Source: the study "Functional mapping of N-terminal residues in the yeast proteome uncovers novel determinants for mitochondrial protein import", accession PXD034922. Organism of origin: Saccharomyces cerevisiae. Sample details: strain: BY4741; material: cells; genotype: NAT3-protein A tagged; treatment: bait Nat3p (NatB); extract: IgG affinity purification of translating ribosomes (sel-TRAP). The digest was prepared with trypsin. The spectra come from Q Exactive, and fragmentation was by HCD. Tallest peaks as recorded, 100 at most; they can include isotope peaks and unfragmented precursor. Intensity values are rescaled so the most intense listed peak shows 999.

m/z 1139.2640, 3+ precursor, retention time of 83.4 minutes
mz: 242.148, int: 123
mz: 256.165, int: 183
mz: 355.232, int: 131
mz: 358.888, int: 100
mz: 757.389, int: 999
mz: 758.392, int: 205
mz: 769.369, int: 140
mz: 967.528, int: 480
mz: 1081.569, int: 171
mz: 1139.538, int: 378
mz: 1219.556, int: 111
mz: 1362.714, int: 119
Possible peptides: {"LQIINSSSSPLDLVVYYNNTINPIPSANNVR": "60%"}
Neutral mass: 3414.770 Da
Ion assignments:
  757.389 y_7
  967.528 y_9
  1081.569 y_10
  242.148 b_2
  355.232 b_3
  758.392 y_7 isotope